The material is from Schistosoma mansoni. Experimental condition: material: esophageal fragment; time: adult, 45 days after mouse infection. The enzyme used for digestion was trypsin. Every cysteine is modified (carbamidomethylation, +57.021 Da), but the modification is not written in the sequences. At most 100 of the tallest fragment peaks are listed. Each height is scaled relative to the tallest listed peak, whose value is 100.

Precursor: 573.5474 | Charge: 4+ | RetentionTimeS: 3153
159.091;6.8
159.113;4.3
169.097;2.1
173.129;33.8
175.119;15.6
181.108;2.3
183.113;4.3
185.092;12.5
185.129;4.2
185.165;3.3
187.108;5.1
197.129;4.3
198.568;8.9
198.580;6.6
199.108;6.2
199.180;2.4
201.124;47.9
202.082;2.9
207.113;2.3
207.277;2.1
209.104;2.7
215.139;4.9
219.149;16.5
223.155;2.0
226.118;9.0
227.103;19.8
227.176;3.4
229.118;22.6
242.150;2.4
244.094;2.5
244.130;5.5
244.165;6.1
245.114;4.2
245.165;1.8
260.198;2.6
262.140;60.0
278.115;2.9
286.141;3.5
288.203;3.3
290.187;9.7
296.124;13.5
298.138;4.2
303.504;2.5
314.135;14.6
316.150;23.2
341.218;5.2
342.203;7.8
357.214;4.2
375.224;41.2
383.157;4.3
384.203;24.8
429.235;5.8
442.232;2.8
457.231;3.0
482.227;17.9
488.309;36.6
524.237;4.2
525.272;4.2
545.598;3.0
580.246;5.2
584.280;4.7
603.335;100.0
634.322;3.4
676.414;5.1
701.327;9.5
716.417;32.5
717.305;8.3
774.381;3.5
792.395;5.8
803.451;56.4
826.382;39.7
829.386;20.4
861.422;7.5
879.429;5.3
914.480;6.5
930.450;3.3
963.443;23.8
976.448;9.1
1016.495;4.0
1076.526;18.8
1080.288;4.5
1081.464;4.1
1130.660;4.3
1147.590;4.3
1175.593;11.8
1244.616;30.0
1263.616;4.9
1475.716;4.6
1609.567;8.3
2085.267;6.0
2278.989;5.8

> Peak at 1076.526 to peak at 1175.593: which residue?
The spacing of 99.067 matches valine (V), whose residue mass is 99.068.

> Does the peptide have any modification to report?
No, there is none to report.

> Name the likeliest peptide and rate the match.
FVHAENQHLVSPESLDLLDK
Confidence: near certain

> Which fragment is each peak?
159.11 -> internal-VS-CO; 169.10 -> internal-VS-H2O; 173.13 -> internal-SL-CO; 181.11 -> internal-HA-CO; 183.11 -> internal-SL-H2O; 185.09 -> internal-SP; 187.11 -> internal-VS; 199.11 -> internal-PE-CO; 199.18 -> internal-LL-CO; 201.12 -> internal-SL; 209.10 -> internal-HA; 219.15 -> a2; 227.10 -> internal-PE; 227.18 -> internal-LL; 229.12 -> internal-LD; 244.09 -> internal-EN; 244.13 -> y2-H2O; 245.11 -> y2-NH3; 262.14 -> y2; 296.12 -> internal-SPE-H2O; 298.14 -> internal-SLD-H2O; 314.14 -> internal-SPE; 316.15 -> internal-SLD; 342.20 -> internal-LDL; 357.21 -> y3-H2O; 375.22 -> y3; 384.20 -> b3; 429.24 -> internal-SLDL; 457.23 -> internal-DLLD; 482.23 -> b8++; 488.31 -> y4; 584.28 -> b5; 603.34 -> y5; 716.42 -> y6; 803.45 -> y7; 826.38 -> b7; 914.48 -> y8-H2O; 963.44 -> b8; 1076.53 -> b9; 1175.59 -> b10; 1244.62 -> b11-H2O